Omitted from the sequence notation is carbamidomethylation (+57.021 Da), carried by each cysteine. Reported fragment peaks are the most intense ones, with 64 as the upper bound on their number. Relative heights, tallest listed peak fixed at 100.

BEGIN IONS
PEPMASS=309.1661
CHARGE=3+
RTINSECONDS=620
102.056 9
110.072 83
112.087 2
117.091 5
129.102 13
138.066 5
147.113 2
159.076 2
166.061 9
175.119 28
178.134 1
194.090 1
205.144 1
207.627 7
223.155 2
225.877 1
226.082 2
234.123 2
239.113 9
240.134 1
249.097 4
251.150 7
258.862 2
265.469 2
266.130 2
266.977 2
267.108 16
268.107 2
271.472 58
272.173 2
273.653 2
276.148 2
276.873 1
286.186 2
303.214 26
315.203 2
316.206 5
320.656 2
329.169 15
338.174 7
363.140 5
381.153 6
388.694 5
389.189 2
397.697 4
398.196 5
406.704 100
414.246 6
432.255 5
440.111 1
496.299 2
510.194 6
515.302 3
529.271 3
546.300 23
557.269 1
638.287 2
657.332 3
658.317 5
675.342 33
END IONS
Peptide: IHENEKR (confident, 99%)
Molecular formula: C38H64N14O13
Error: -1.4 ppm
Explained intensity: 84%
Bonds covered: 6 of 6
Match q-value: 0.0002
Measured neutral mass: 924.476 Da
Ion assignments: 102.056 is immonium E, 110.072 is immonium H, 112.087 is immonium R-NH3, 175.119 is y1, 207.627 is y3-H2O(2+), 223.155 is a2, 239.113 is internal HE-CO, 249.097 is internal HE-H2O, 251.150 is b2, 267.108 is internal HE, 271.472 is y6(3+), 273.653 is y4(2+), 286.186 is y2-NH3, 303.214 is y2, 329.169 is y5-H2O(2+), 338.174 is y5(2+), 363.140 is internal HEN-H2O, 381.153 is internal HEN, 397.697 is y6-H2O(2+), 406.704 is y6(2+), 414.246 is y3-H2O, 432.255 is y3, 510.194 is internal HENE, 529.271 is y4-NH3, 546.300 is y4, 657.332 is y5-H2O, 658.317 is y5-NH3, 675.342 is y5

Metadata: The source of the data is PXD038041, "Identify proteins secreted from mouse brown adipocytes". This sample is of Mus musculus origin. The sample: strain: immortalized brown preadipocytes; material: conditioned medium of differentiated brown adipocytes; medium: serum-free medium, 24 h; extract: 3-kDa concentrated secreted proteins, in-gel tryptic digest. Digestion: trypsin. The peptides were measured on Q Exactive.